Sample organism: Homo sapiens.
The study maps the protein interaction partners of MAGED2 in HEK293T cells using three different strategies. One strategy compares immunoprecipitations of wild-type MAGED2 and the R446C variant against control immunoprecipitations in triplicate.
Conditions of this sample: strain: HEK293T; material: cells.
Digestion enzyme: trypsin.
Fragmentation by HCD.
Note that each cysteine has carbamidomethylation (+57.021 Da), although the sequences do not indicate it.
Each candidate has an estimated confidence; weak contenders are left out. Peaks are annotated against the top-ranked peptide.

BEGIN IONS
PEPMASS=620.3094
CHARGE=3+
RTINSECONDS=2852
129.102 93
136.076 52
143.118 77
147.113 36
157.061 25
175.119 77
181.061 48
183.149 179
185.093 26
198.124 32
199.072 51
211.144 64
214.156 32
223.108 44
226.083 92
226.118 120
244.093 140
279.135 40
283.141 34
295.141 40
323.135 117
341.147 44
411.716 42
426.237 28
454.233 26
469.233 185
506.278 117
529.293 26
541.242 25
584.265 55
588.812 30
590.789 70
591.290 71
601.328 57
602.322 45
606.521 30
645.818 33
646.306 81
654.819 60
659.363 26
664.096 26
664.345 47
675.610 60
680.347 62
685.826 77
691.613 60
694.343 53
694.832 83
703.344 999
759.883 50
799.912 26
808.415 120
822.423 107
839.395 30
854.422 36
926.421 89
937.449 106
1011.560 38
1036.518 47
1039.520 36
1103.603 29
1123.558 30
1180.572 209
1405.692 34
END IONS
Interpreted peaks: 136.076 [immonium Y] | 175.119 [y1] | 183.149 [internal PL-CO] | 198.124 [internal PQ-CO] | 211.144 [internal PL] | 226.083 [b2-H2O] | 226.118 [internal PQ] | 244.093 [b2] | 283.141 [internal PQG] | 323.135 [b3-H2O] | 341.147 [b3] | 411.716 [y6++] | 426.237 [a4] | 454.233 [b4] | 469.233 [y7++] | 584.265 [internal PQGSVD] | 590.789 [y10++] | 591.290 [y10++ iso1] | 645.818 [y11-H2O++] | 646.306 [y11-NH3++] | 654.819 [y11++] | 659.363 [y5] | 694.343 [y12-H2O++] | 694.832 [y12-NH3++] | 703.344 [y12++] | 759.883 [y13++] | 799.912 [y14-NH3++] | 808.415 [y14++] | 822.423 [y6] | 937.449 [y7] | 1036.518 [y8] | 1123.558 [y9] | 1180.572 [y10] | 1405.692 [y12]
Proposed peptides: {"ENPLPQGSVDYNNQKR": 0.99}
Mods: none; Calculated mass: 1857.8969 Da; Error: +5.1 ppm